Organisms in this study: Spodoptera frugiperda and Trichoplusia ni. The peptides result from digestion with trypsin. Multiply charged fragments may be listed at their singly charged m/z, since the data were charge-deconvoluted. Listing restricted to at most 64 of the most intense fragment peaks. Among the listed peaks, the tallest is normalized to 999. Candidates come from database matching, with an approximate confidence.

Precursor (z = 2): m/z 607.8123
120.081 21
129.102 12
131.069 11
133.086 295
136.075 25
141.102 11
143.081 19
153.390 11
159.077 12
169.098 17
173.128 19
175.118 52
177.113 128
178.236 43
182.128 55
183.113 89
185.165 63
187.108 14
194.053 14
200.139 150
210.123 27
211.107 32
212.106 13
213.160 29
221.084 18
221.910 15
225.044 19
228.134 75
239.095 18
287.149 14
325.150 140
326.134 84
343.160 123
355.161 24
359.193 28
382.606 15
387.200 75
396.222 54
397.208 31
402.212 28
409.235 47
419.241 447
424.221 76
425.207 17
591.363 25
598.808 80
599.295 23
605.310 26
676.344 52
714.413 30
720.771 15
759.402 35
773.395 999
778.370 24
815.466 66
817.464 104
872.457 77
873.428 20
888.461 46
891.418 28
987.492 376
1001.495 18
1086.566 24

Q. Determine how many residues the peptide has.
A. Residues: 11.

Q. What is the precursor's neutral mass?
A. That works out to 1213.610 Da: (m/z − 1.00728) × 2.

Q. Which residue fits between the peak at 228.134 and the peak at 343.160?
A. Difference 115.026, in line with aspartate (D) (residue mass 115.027).

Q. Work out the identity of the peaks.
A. 175.118 y(1), 419.241 y(3), 605.310 y(5), 676.344 y(6), 773.395 y(7), 387.200 y(7)(2+), 872.457 y(8), 987.492 y(9), 1086.566 y(10), 228.134 b(2), 343.160 b(3), 402.212 y(3)-NH3, 210.123 b(2)-H2O, 211.107 b(2)-NH3, 325.150 b(3)-H2O, 326.134 b(3)-NH3, 424.221 b(4)-H2O, 425.207 b(4)-NH3, 778.370 b(8)-H2O, 200.139 a(2), 598.808 precursor-H2O(2+), 599.295 precursor-NH3(2+), 141.102 int. PA-CO, 143.081 int. AA, 169.098 int. PA, 355.161 int. PAAD, 120.081 imm F

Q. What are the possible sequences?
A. QVDVPAADPFR [confident, 99%]